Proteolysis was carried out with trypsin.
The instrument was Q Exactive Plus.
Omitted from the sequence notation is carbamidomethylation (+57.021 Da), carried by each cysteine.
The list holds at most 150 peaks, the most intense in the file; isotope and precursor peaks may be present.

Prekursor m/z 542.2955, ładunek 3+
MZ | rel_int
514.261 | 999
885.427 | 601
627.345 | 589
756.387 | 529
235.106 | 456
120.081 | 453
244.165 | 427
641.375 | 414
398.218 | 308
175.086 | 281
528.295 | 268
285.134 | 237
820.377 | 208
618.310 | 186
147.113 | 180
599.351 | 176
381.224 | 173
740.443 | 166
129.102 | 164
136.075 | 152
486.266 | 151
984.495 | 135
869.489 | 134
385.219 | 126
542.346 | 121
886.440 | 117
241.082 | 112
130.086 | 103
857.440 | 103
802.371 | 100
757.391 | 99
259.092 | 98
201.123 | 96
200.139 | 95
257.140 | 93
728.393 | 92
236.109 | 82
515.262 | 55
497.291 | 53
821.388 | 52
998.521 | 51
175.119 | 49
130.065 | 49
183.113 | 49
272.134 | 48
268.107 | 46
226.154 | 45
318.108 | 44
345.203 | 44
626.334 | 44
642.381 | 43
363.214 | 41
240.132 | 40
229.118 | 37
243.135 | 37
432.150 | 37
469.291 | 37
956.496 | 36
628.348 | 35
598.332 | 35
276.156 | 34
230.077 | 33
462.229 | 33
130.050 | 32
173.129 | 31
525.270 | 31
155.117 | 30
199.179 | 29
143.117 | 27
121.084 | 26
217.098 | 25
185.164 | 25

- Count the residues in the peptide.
  Peptide length = 13 residues.

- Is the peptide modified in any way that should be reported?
  No reportable modification.

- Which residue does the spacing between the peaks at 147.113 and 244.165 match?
  Difference 97.052, in line with proline (P) (residue mass 97.053).

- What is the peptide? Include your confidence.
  {"RDLEIEEVLFHPK": "99%"}

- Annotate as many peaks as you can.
  120.081 (immonium F), 121.084 (immonium F 13C), 129.102 (y1-18), 130.086 (y1-17), 147.113 (y1), 201.123 (int DL-28), 226.154 (y2-18), 229.118 (int DL), 241.082 (int EE-18), 243.135 (int LE), 244.165 (y2), 257.140 (int FH-28), 259.092 (int EE), 272.134 (b2), 285.134 (int FH), 363.214 (y3-18), 381.224 (y3), 385.219 (b3), 398.218 (int LFH), 486.266 (a4), 514.261 (b4), 515.262 (b4 13C), 528.295 (y4), 599.351 (a5), 627.345 (b5), 628.348 (b5 13C), 641.375 (y5), 642.381 (y5 13C), 728.393 (a6), 740.443 (y6), 756.387 (b6), 757.391 (b6 13C), 857.440 (a7), 869.489 (y7), 885.427 (b7), 956.496 (a8), 984.495 (b8), 998.521 (y8)